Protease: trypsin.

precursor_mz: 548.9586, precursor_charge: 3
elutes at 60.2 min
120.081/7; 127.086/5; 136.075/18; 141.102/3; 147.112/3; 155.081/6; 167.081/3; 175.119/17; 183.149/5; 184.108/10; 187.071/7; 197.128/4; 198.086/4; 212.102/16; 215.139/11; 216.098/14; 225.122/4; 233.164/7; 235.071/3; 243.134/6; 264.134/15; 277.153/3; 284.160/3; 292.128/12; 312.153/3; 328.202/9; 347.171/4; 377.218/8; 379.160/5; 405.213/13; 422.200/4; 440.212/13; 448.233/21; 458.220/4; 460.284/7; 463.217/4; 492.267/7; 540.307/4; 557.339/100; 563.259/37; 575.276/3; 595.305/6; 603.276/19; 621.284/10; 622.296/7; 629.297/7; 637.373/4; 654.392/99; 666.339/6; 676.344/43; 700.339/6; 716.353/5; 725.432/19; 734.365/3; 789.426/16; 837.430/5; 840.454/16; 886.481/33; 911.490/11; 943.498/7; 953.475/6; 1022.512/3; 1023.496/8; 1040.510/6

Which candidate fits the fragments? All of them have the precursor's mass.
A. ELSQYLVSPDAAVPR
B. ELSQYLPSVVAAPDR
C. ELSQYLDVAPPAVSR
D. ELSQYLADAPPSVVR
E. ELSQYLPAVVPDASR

Select D (ELSQYLADAPPSVVR).

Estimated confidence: very strong, 99%
Ion assignments: 136.075 [imm Y]; 175.119 [y1]; 187.071 [internal-AD]; 198.086 [internal-SQ-H2O]; 215.139 [a2]; 216.098 [internal-SQ]; 225.122 [b2-H2O]; 243.134 [b2]; 264.134 [internal-QY-CO]; 277.153 [internal-YL]; 284.160 [internal-PSV]; 292.128 [internal-QY]; 312.153 [b3-H2O]; 379.160 [internal-SQY]; 405.213 [internal-QYL]; 440.212 [b4-H2O]; 458.220 [b4]; 460.284 [y4]; 463.217 [internal-YLAD]; 540.307 [y5-NH3]; 557.339 [y5]; 603.276 [b5-H2O]; 621.284 [b5]; 637.373 [y6-NH3]; 654.392 [y6]; 716.353 [b6-H2O]; 725.432 [y7]; 734.365 [b6]; 840.454 [y8]; 911.490 [y9]